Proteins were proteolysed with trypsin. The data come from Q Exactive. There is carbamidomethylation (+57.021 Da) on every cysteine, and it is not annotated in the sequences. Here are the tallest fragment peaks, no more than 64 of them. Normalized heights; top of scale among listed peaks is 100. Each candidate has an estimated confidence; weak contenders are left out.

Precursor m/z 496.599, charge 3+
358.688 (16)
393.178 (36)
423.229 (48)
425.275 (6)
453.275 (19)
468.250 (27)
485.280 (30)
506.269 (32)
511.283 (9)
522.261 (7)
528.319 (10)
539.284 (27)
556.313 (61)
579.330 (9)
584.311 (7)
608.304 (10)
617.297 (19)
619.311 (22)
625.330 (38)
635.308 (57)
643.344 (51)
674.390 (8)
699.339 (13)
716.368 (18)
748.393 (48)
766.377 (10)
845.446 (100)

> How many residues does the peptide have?
The peptide has 13 residues.

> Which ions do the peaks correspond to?
393.18 → y3+
423.23 → y7++
453.28 → internal PLEI
468.25 → b4-NH3+
485.28 → b4+
506.27 → y4+
528.32 → a5+
539.28 → b5-NH3+
556.31 → b5+
584.31 → internal PLEIM
617.30 → y5-H2O+
625.33 → b6-H2O+
635.31 → y5+
643.34 → b6+
699.34 → internal PLEIMD
748.39 → y6+
845.45 → y7+

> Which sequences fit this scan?
KLENASPLEIMDK (very high)